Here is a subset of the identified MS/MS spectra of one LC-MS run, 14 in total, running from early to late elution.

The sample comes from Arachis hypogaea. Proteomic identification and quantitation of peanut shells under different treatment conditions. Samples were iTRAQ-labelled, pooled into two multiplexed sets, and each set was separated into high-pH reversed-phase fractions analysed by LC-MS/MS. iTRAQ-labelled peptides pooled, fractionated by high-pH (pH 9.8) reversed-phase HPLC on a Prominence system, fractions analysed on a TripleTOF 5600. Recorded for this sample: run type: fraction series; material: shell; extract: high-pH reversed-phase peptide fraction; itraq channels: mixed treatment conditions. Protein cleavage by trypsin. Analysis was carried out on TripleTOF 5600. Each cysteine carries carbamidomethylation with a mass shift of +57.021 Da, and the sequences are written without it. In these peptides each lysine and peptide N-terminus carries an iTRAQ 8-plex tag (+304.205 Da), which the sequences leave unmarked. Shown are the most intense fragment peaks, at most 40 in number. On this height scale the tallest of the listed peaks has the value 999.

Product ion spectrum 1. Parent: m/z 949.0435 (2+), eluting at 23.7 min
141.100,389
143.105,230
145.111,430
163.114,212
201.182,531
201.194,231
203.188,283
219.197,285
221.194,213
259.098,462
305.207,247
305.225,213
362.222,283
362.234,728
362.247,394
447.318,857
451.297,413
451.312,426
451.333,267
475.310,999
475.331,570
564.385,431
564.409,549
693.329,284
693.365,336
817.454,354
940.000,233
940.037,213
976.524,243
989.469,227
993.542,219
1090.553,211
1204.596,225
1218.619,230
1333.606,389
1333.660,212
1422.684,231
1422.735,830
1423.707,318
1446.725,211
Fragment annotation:
whole tag	305.207
b1+	362.234
a2+	447.318
y1+	451.312
b2+	475.310
y2+	564.409
b6+	817.454
p-H2O++	940.037
y5-NH3+	976.524
y5+	993.542
b8+	1090.553
b9+	1218.619
b10+	1333.660
y10+	1422.735
b11+	1446.725
Potential peptides:
1. GLPSSASWQDLK - fairly high, 90%
Error: +8.3 ppm

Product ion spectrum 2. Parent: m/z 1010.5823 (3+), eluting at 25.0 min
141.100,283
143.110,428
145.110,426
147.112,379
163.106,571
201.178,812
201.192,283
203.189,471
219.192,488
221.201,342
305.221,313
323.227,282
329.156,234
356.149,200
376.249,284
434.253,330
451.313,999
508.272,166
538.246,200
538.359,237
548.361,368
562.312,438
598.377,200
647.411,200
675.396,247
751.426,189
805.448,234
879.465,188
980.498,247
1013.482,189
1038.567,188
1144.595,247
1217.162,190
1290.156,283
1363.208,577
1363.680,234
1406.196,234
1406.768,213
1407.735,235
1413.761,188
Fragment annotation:
b1+	434.253
y1+	451.313
b2+	562.312
y2+	598.377
a3+	647.411
b3+	675.396
y11-H2O++	751.426
b5+	879.465
b15++	1038.567
b7+	1144.595
b20++	1290.156
y10+	1406.768
b9+	1413.761
Potential peptides:
1. EQLGFHQLRPLPPEEAGVEFK - fairly high, 90%
Error: +21.6 ppm

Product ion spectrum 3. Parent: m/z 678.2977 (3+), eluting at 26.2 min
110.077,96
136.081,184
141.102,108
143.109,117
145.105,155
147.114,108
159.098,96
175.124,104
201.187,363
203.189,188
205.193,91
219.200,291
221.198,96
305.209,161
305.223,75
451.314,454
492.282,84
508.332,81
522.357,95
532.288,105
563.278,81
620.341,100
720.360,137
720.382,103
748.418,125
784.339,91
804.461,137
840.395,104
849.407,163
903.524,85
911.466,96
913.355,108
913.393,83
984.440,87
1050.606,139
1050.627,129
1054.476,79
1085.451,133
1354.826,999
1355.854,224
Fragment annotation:
b3+	720.360
y6+	784.339
b4+	849.407
y7+	913.355
y9+	1085.451
Potential peptides:
1. WNDEVTAEDMEAYR - fairly high, 90%
Error: -21.5 ppm

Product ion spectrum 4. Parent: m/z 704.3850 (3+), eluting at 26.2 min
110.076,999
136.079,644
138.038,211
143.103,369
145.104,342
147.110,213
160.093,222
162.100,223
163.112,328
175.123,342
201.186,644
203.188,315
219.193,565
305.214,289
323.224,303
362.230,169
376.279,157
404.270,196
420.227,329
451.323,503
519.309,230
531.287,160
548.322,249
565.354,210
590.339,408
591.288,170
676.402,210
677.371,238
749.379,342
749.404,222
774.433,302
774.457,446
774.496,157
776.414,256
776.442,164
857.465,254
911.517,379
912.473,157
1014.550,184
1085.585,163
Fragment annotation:
y4-H2O++	420.227
y1+	451.323
b2+	519.309
y2-NH3+	548.322
y2+	565.354
b3+	590.339
y3-H2O+	676.402
y3-NH3+	677.371
b5+	774.457
y4+	857.465
b6+	911.517
Potential peptides:
1. DVALAHIMVYENK - high, 99%
Error: -17.7 ppm

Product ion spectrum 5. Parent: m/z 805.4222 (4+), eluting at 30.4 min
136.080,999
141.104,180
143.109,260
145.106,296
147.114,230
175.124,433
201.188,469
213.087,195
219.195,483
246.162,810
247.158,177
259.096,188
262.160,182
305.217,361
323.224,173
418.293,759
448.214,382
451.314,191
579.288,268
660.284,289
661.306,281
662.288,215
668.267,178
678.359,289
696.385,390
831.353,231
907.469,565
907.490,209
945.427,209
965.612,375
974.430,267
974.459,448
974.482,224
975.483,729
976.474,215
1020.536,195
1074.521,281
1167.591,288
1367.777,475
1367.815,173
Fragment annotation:
y5+	579.288
y6+	678.359
y8+	907.469
b3+	965.612
y9+	1020.536
b7+	1367.815
Potential peptides:
1. KLDVSSEPETNNEFLTQVSMVSR - fairly high, 90%
Error: -4.8 ppm

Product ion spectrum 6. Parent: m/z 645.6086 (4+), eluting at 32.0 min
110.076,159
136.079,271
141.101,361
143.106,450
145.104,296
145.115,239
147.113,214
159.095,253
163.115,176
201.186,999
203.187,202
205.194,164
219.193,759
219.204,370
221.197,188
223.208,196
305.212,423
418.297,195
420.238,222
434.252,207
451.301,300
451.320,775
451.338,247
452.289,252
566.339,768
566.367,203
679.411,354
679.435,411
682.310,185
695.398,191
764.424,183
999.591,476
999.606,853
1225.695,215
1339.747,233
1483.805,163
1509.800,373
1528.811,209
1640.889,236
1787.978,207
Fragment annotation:
whole tag	305.212
y1+	451.320
b1+	452.289
y2+	566.339
y3+	679.435
b8++	764.424
b3+	999.606
b5+	1225.695
b6+	1339.747
y10+	1483.805
b8-H2O+	1509.800
b9+	1640.889
b10+	1787.978
Potential peptides:
1. FKDPENSTLFILDK - high, 99%
Error: -27.9 ppm

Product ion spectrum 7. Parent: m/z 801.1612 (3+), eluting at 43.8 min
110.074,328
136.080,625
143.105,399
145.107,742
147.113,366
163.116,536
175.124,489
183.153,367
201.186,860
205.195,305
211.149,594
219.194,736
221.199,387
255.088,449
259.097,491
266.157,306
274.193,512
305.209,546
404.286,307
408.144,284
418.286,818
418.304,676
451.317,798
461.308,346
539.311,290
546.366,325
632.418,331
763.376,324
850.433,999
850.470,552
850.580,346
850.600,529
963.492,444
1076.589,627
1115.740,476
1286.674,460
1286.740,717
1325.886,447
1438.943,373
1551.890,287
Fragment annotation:
b1+	418.304
y8+	850.433
b2+	850.600
y10+	1076.589
b5+	1115.740
y12+	1286.740
b7+	1325.886
b8+	1438.943
y15+	1551.890
Potential peptides:
1. IKPPAPLLISFAAAEVR - fairly high, 90%
Error: -4.2 ppm

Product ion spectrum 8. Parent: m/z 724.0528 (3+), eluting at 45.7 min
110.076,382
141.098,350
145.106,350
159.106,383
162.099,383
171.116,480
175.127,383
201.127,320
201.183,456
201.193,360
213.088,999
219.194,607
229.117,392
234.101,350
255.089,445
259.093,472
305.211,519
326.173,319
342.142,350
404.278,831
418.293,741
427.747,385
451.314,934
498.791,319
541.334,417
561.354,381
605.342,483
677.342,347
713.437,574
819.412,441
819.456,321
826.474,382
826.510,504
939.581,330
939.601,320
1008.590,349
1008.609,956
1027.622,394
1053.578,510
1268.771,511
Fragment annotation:
internal PDL	326.173
b1+	404.278
b2+	541.334
b8-H2O++	561.354
b4+	713.437
b5+	826.510
b6+	939.601
b7-H2O+	1008.609
b9+	1268.771
Potential peptides:
1. VHTALLSIEAETPDLIGS - fairly high, 90%
Error: -21.6 ppm

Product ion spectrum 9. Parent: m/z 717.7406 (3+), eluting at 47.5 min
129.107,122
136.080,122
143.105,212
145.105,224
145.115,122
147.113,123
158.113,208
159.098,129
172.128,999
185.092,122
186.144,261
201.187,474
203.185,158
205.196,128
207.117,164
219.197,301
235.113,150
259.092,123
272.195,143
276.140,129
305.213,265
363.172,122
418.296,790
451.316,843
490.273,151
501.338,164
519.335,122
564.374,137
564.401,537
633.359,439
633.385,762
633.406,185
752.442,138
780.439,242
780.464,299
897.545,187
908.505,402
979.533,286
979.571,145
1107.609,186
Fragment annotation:
whole tag	305.213
b1+	418.296
y1+	451.316
b2-H2O+	501.338
b2+	519.335
y2+	564.401
b3+	633.385
b4+	780.464
b5+	908.505
b6+	979.533
b7+	1107.609
Potential peptides:
1. LTNFQAQFSFVIK - high, 99%
Error: -16.2 ppm

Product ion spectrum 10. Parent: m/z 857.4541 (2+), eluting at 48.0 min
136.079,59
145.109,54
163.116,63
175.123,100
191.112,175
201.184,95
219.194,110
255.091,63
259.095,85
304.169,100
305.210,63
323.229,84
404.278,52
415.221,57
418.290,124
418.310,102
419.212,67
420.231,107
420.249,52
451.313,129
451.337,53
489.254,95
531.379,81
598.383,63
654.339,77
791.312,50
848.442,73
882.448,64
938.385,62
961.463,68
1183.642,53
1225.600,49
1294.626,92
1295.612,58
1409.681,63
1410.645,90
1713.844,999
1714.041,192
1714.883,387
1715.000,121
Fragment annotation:
whole tag	305.210
b1+	420.231
y4+	489.254
b3+	654.339
p-H2O++	848.442
b5+	882.448
y8+	961.463
b8+	1225.600
y11+	1294.626
Potential peptides:
1. DSFVETLEGWAR - fairly high, 90%
Error: +15.2 ppm

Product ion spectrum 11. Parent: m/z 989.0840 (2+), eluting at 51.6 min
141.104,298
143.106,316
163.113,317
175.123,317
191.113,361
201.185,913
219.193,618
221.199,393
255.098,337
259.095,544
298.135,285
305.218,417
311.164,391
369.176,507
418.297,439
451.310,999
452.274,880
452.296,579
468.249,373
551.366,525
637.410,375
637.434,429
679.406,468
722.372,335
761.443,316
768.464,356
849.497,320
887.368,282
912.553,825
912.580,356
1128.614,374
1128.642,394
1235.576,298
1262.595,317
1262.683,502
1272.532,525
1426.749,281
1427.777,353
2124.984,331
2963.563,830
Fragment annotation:
b1+	452.274
b3+	679.406
b5+	849.497
y9+	912.553
y11+	1128.642
Potential peptides:
1. FVQAVTDQAVGVGLIR - fairly high, 90%
Error: +8.7 ppm

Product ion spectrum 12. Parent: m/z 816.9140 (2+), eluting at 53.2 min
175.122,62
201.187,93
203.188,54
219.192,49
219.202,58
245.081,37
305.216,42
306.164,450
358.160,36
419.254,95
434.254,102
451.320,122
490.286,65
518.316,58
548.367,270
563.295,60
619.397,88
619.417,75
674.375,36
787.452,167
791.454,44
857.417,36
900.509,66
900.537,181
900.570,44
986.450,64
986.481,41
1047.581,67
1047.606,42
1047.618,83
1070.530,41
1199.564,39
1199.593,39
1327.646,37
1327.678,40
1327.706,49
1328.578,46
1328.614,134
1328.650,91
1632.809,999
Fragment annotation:
y1+	175.122
y2+	306.164
b1+	434.254
b2+	563.295
b5+	986.481
y8+	1070.530
y9+	1199.564
b8+	1327.678
Potential peptides:
1. EEFFELLDMR - high, 99%
Error: -2.3 ppm

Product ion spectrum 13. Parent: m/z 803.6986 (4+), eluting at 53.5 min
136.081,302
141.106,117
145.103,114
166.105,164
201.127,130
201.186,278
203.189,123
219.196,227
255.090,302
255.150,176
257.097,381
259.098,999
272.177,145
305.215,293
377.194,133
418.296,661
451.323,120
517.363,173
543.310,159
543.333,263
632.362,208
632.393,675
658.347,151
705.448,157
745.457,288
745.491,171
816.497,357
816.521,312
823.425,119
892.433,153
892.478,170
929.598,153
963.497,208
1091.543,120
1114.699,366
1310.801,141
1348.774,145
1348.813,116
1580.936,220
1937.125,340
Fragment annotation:
y2-NH3+	255.150
y2+	272.177
b1+	418.296
y5+	543.333
y6+	658.347
b7++	705.448
y9+	963.497
y10+	1091.543
b4+	1114.699
b9+	1580.936
b12+	1937.125
Potential peptides:
1. LTYKPVVGNLQDIAQAYADSLAPR - fairly high, 90%
Error: -6.5 ppm

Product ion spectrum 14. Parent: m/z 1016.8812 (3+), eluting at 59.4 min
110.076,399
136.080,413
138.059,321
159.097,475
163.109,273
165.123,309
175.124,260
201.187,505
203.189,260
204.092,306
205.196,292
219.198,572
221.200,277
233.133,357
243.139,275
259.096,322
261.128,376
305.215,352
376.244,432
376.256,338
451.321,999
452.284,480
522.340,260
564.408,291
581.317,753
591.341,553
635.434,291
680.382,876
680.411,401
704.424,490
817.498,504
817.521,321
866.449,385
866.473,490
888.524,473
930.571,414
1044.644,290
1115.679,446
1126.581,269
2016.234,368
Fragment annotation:
y1+	451.321
b1+	452.284
b2+	581.317
y3+	635.434
b3+	680.382
b4+	866.473
b6+	1126.581
Potential peptides:
1. FEVWPYLETYTEDVAHELAK - fairly high, 90%
Error: +15.6 ppm